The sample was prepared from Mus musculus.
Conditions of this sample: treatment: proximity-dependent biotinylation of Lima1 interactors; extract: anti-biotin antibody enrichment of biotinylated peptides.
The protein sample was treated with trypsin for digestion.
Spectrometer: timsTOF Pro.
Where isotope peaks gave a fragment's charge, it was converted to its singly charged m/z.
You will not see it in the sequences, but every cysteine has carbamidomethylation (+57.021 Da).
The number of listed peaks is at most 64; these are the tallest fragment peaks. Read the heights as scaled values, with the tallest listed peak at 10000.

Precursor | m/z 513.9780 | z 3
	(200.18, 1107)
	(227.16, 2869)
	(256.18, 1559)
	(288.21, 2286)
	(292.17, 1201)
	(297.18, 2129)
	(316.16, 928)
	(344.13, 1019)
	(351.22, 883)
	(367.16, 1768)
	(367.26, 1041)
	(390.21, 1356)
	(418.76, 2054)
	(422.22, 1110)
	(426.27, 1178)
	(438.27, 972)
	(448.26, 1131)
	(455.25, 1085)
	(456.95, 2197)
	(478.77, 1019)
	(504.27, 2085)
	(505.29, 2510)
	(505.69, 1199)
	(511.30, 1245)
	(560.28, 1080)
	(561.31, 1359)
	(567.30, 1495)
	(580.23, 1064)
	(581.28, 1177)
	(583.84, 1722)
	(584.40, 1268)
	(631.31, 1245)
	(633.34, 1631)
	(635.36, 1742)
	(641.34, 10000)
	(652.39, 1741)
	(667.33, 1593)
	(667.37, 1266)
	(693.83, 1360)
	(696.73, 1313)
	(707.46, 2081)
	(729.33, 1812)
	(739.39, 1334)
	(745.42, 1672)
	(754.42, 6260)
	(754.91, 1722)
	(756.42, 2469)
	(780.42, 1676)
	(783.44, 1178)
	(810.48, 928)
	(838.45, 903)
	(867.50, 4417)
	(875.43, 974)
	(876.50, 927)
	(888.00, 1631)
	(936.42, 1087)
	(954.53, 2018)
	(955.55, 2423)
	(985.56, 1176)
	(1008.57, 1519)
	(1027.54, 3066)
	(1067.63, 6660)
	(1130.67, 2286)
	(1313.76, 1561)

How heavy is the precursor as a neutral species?
Take the m/z, subtract 1.00728, multiply what remains by 3, and you get 1538.912 Da.

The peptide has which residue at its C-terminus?
Arginine, written R.

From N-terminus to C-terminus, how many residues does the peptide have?
13 amino acid residues.

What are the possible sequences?
LLFVLSLLHTDIR
How sure: 0.99

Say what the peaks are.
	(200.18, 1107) n/a
	(227.16, 2869) n/a
	(256.18, 1559) n/a
	(288.21, 2286) y_2
	(292.17, 1201) n/a
	(297.18, 2129) n/a
	(316.16, 928) n/a
	(344.13, 1019) n/a
	(351.22, 883) n/a
	(367.16, 1768) n/a
	(367.26, 1041) n/a
	(390.21, 1356) n/a
	(418.76, 2054) n/a
	(422.22, 1110) n/a
	(426.27, 1178) n/a
	(438.27, 972) n/a
	(448.26, 1131) n/a
	(455.25, 1085) n/a
	(456.95, 2197) n/a
	(478.77, 1019) n/a
	(504.27, 2085) y_4
	(505.29, 2510) n/a
	(505.69, 1199) n/a
	(511.30, 1245) n/a
	(560.28, 1080) n/a
	(561.31, 1359) n/a
	(567.30, 1495) n/a
	(580.23, 1064) n/a
	(581.28, 1177) n/a
	(583.84, 1722) y_10 2+
	(584.40, 1268) n/a
	(631.31, 1245) n/a
	(633.34, 1631) n/a
	(635.36, 1742) n/a
	(641.34, 10000) y_5
	(652.39, 1741) n/a
	(667.33, 1593) n/a
	(667.37, 1266) n/a
	(693.83, 1360) n/a
	(696.73, 1313) n/a
	(707.46, 2081) n/a
	(729.33, 1812) n/a
	(739.39, 1334) n/a
	(745.42, 1672) n/a
	(754.42, 6260) y_6
	(754.91, 1722) n/a
	(756.42, 2469) n/a
	(780.42, 1676) n/a
	(783.44, 1178) n/a
	(810.48, 928) n/a
	(838.45, 903) n/a
	(867.50, 4417) y_7
	(875.43, 974) n/a
	(876.50, 927) n/a
	(888.00, 1631) n/a
	(936.42, 1087) n/a
	(954.53, 2018) y_8
	(955.55, 2423) n/a
	(985.56, 1176) n/a
	(1008.57, 1519) n/a
	(1027.54, 3066) n/a
	(1067.63, 6660) y_9
	(1130.67, 2286) n/a
	(1313.76, 1561) y_11

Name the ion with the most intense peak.
Identity of m/z 641.34: y_5 - the last 5 residues (HTDIR), charge 1+.

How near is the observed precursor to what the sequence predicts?
Theoretical m/z = 513.9801, thus error = -4.1 ppm.